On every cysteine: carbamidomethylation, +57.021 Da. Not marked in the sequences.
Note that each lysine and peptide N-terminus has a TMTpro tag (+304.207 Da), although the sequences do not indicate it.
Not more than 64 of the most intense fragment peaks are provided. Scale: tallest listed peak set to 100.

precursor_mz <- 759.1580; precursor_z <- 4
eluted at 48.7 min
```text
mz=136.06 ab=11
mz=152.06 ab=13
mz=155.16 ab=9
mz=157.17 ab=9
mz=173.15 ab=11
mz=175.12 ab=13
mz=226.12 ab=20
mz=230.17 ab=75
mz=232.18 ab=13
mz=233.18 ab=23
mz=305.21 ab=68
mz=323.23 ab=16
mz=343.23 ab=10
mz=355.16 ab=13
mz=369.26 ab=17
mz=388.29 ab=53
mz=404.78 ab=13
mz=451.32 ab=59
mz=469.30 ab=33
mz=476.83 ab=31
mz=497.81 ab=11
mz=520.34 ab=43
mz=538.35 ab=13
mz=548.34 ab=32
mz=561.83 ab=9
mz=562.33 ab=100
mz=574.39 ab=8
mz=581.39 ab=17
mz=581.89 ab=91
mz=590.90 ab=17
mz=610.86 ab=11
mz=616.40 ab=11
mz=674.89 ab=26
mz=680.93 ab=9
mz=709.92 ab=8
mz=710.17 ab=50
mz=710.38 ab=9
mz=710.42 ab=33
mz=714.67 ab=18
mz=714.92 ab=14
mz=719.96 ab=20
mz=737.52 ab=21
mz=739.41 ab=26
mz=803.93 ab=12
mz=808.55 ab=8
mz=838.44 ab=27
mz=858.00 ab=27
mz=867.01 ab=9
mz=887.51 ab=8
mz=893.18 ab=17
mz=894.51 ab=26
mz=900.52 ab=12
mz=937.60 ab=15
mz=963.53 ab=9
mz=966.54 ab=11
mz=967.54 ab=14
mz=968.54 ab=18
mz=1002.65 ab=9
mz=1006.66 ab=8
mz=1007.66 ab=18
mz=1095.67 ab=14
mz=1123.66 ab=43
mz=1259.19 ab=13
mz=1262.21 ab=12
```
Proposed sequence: KAEGEPQEES(ph)PLKS(ph)K
Posterior probability: 99%
Calculated monoisotopic mass: 3032.5979 Da | Protein's organism: Mus musculus | Order taken from the database: S10-S14
Interpreted peaks:
* 226.12 = PQ internal
* 305.21 = tag ion
* 355.16 = EPQ internal
* 369.26 = b1++
* 404.78 = b2++
* 451.32 = y1+
* 469.30 = b3++
* 476.83 = y3-H3PO4++
* 497.81 = b4++
* 520.34 = y2-H3PO4+
* 562.33 = b5++
* 581.89 = y5-H3PO4++
* 610.86 = b6++
* 674.89 = b7++
* 737.52 = b1+
* 739.41 = b8++
* 803.93 = b9++
* 808.55 = b2+
* 838.44 = b10-H3PO4++
* 937.60 = b3+
* 1095.67 = a5+
* 1123.66 = b5+

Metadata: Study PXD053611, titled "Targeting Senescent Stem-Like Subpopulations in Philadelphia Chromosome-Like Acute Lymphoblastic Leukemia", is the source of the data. Origin (species): Mus musculus. The peptides come from proteins digested with trypsin. Acquisition: HCD on Q Exactive HF.